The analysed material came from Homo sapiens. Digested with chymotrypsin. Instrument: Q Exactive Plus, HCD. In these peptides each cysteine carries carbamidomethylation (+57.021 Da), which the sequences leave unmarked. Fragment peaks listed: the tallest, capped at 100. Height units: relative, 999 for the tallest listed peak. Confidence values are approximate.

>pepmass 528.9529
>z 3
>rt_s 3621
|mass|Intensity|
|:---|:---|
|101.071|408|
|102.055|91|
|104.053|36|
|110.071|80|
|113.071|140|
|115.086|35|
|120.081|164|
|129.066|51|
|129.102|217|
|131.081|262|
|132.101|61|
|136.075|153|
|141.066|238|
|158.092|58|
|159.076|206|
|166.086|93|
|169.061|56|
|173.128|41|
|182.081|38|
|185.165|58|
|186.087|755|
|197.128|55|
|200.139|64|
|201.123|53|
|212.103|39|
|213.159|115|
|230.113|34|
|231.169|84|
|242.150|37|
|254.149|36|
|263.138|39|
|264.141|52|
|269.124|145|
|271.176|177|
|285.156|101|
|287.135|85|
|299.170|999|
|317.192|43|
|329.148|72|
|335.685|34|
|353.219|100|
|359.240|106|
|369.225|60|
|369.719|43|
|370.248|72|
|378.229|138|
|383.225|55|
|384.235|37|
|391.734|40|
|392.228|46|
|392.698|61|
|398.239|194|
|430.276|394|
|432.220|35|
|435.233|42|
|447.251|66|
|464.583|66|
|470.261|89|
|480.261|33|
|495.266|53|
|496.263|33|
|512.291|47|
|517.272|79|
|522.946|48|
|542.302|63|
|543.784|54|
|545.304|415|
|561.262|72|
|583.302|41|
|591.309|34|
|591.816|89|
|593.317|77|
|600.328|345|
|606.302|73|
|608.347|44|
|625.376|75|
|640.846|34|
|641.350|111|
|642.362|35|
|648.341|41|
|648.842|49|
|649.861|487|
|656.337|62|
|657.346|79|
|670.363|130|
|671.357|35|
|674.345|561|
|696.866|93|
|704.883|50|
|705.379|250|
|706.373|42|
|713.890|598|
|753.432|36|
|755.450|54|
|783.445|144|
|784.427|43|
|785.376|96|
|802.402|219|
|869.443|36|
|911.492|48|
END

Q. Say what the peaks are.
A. {"132.10": "y1 +L", "359.24": "y3 +AR", "430.28": "y4 +A", "545.30": "y5 +D", "674.35": "y6 +E", "802.40": "y7 +Q", "600.33": "y10^2+ +RQL", "649.86": "y11^2+ +V", "713.89": "y12^2+ +Q", "159.08": "b2 +GT", "287.14": "b3 +Q", "542.30": "b5 +VR", "670.36": "b6 +Q", "335.69": "b6^2+", "783.45": "b7 +L", "392.23": "b7^2+", "271.18": "y2-NH3", "656.34": "y6-H2O", "785.38": "y7-NH3", "392.70": "y7-H2O^2+", "591.82": "y10-NH3^2+", "641.35": "y11-NH3^2+", "704.88": "y12-H2O^2+", "705.38": "y12-NH3^2+", "141.07": "b2-H2O", "269.12": "b3-H2O", "383.23": "b7-H2O^2+", "447.25": "b8-H2O^2+", "131.08": "a2", "642.36": "a6", "755.45": "a7", "522.95": "prec-H2O^3+", "212.10": "internal-TQ-H2O", "230.11": "internal-TQ", "242.15": "internal-QL", "384.24": "internal-QVR", "512.29": "internal-QVRQ", "101.07": "imm Q", "102.06": "imm E"}

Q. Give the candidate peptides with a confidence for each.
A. GTQVRQLQEDAARL (confident)